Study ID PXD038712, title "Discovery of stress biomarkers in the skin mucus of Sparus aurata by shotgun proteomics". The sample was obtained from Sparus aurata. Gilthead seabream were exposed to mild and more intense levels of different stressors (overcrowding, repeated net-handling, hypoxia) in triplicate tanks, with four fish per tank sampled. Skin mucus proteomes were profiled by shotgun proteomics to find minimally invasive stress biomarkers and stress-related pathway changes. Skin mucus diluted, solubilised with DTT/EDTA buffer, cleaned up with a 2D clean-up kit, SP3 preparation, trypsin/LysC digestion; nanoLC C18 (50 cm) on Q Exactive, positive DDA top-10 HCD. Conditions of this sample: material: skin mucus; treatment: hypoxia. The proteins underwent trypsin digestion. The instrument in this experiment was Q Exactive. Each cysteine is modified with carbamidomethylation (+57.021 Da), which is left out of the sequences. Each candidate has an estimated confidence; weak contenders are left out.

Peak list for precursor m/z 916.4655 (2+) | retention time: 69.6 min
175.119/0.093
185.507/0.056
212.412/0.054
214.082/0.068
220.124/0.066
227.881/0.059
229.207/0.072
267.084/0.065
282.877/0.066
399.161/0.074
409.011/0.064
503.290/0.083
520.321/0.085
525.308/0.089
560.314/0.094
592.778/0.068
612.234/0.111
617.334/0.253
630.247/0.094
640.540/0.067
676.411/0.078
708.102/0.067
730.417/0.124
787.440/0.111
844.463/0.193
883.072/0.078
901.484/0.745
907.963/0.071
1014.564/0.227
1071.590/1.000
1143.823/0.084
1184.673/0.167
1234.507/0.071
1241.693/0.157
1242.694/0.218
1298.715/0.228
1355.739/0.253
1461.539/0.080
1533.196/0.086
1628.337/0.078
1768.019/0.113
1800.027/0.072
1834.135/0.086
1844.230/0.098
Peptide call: SSSGGTGGGIGLGGGLGGAGTVR (very high)
Mods: none; Calculated monoisotopic mass: 1830.9184 Da; Error: -1.1 ppm; Share of listed intensity explained: 66%; Bond coverage: 14 of 22; Protein's organism: Sparus aurata; Measured neutral mass: 1830.916 Da
Fragment ions: 1071.590 (y13), 901.484 (y11), 617.334 (y7), 1355.739 (y17), 1298.715 (y16), 1014.564 (y12), 1242.694 (y15 isotope), 844.463 (y10), 1184.673 (y14), 1241.693 (y15), 730.417 (y8), 787.440 (y9), 560.314 (y6), 630.247 (b9-H2O), 175.119 (y1), 503.290 (y5)